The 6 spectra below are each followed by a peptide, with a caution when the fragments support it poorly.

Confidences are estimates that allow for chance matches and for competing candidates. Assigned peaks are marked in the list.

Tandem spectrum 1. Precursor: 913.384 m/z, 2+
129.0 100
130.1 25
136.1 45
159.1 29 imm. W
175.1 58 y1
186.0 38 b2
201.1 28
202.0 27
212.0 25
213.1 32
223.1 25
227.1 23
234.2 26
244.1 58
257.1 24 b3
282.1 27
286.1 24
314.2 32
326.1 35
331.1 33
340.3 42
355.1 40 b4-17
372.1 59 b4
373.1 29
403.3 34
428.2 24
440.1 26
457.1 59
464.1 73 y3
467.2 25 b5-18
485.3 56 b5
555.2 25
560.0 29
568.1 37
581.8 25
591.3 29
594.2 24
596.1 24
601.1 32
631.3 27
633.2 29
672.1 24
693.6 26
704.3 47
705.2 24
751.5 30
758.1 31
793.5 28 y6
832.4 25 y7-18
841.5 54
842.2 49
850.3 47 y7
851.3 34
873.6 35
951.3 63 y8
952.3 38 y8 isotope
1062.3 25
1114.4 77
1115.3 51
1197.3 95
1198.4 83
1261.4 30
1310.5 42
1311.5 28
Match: KGADIM(+15.99)Y(+79.97)TGTLDCWR (favoured, 75%); KGADIM(+15.99)YT(+79.97)GTLDCWR (outside chance, 25%)
Localization is not certain.

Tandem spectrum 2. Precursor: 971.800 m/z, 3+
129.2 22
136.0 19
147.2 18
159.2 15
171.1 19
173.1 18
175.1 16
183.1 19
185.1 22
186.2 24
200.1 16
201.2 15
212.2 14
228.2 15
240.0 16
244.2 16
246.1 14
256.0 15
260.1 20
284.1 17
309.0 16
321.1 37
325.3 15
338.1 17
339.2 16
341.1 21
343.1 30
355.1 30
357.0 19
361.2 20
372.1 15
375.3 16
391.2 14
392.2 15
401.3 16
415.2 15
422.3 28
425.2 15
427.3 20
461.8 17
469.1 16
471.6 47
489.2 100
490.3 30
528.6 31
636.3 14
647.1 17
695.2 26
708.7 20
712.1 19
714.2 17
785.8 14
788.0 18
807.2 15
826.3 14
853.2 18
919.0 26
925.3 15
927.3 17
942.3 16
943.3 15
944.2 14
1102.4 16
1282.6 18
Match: no reliable match

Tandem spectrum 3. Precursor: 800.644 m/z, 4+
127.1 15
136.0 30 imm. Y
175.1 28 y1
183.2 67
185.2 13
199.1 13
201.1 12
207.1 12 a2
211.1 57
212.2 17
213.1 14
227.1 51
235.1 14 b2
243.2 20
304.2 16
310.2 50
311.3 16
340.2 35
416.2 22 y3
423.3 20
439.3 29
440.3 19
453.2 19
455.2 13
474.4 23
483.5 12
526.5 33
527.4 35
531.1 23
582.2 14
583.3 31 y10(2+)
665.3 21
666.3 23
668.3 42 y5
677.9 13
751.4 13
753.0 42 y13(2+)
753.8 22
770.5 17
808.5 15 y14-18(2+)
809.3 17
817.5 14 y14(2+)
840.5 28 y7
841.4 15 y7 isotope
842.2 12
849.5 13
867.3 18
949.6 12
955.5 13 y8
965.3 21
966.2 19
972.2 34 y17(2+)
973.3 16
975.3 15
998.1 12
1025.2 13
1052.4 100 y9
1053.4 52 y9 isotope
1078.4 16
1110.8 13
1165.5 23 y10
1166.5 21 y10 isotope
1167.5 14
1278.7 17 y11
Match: YAS(+79.97)ICQQNGIVPIVEPEILPDGDHDLKR (secure, 99%)
Explained intensity: 37%

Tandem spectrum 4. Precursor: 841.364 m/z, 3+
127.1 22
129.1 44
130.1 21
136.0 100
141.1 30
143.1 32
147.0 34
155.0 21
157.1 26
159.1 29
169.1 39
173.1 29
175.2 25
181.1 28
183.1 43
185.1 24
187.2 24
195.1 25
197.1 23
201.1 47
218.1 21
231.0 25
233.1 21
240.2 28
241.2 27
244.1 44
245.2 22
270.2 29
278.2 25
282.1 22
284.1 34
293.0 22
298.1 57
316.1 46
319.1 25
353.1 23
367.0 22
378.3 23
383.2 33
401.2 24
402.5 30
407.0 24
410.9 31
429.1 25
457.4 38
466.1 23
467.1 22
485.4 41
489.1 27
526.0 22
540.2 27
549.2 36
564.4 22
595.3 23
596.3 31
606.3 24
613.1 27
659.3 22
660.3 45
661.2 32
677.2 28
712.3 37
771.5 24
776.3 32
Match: no peptide assigned

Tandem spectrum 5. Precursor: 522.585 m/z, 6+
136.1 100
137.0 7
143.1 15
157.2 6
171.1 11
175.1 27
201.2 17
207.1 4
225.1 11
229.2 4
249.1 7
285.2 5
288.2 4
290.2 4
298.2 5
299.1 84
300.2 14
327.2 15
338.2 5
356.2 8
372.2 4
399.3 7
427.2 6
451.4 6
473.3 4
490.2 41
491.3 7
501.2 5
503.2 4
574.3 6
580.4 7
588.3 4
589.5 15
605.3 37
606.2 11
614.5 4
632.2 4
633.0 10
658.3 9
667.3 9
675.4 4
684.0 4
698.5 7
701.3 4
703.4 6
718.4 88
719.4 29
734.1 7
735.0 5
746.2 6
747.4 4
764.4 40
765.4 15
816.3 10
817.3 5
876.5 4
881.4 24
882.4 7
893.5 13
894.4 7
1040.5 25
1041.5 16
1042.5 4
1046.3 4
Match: unidentified

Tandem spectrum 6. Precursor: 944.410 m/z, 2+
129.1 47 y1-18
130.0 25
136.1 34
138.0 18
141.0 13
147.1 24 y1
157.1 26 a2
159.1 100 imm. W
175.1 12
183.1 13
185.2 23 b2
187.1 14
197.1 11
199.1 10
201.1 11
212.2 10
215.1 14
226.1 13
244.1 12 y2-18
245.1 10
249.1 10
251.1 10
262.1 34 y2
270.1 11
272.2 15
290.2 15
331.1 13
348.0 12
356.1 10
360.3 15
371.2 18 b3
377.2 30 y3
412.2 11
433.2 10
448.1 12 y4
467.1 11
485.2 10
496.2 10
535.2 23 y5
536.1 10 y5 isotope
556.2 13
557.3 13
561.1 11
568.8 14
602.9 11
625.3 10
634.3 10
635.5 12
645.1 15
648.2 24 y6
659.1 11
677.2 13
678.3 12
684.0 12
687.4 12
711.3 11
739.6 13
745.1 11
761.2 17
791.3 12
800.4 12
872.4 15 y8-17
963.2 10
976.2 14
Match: ALWCS(+79.97)DDKQILSADDK (probable, 95%)
Explained intensity: 38%

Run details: The sample is from Mus musculus. Which instrument? Orbitrap Fusion Lumos. Fragment m/z values are accurate only to about 0.5.